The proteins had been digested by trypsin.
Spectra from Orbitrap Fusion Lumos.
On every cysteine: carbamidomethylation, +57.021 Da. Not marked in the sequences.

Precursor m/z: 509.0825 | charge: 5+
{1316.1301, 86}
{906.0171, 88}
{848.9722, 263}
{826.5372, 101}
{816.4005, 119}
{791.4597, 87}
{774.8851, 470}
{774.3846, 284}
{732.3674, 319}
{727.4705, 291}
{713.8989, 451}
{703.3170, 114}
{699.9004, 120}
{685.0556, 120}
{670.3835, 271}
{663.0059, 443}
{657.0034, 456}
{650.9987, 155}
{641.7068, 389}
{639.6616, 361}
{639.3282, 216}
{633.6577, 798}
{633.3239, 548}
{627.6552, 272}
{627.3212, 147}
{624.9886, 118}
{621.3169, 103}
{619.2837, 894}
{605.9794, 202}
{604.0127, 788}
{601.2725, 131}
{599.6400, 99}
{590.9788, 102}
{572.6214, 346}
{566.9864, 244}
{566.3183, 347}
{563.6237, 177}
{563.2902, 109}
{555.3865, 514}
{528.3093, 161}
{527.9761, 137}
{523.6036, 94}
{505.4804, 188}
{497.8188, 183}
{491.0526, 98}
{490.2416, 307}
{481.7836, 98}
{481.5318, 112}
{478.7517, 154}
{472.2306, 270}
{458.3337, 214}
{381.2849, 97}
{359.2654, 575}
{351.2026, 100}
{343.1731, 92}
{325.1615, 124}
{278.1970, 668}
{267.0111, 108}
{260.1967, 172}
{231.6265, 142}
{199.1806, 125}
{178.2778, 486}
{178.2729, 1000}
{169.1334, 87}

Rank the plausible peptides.
ERGFEIIDALHEHPAVTAPVVLK
Est. probability: 0.99

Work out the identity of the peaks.
ion	m/z
b5	619.2837
y17 3+	604.0127
y5 2+	278.1970
y3	359.2654
y5	555.3865
b13 2+ 13C	774.8851
b18 3+	663.0059
y18 3+	641.7068
b17 3+ 13C	639.6616
y16 3+	566.3183
b15 3+	572.6214
b6	732.3674
b4	490.2416
y7	727.4705
b13 2+	774.3846
b4-H2O	472.2306
y16 2+	848.9722
b17 3+	639.3282
y4	458.3337
precursor-H2O 5+	505.4804
y10 2+	497.8188
y2	260.1967
y15 3+ 13C	528.3093
y15 3+	527.9761
b5-H2O	601.2725
b3-H2O	325.1615
y8	826.5372
b3	343.1731
y15 2+	791.4597

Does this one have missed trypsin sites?
missed=1; after R2.

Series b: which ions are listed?
b3, b4, b5, b6, b13, b15, b17 and b18.